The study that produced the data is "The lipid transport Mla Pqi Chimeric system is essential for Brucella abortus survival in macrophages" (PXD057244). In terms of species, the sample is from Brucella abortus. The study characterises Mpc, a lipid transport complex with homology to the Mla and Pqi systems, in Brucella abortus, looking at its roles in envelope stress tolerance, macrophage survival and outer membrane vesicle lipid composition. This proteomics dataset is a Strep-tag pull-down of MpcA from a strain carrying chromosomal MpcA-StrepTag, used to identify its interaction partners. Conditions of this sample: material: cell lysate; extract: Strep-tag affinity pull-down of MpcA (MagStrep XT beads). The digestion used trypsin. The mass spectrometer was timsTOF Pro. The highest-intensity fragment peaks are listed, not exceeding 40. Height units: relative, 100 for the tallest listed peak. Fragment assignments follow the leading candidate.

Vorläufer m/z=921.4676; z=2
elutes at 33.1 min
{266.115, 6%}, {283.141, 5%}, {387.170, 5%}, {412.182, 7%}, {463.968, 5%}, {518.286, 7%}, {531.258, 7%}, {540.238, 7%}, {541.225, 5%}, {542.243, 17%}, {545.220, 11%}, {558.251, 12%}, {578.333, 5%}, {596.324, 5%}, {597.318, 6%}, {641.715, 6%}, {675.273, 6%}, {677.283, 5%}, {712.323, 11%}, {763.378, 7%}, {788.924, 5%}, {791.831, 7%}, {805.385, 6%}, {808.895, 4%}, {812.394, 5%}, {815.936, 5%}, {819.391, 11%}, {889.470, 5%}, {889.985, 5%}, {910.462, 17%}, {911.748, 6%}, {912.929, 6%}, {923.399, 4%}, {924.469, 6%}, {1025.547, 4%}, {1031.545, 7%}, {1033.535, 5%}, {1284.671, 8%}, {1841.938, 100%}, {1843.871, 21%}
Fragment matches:
518.286: y4+
819.391: y7+
1031.545: y9+
1284.671: y12+
558.251: b6+
712.323: b8+
910.462: b10+
412.182: b5-NH3+
540.238: b6-H2O+
541.225: b6-NH3+
889.470: parent-CH4SO++
1841.938: parent+
Call: VGNGTEPGVVIGPM[Oxidation]IEEK
Est. probability: 0.90
PTMs: oxidation on M14
Monoisotopic mass: 1840.9241 Da
Source protein: GabD, succinate-semialdehyde dehydrogenase (gabD, Q57BN6)
Residues: 319-336
Organism: Brucella abortus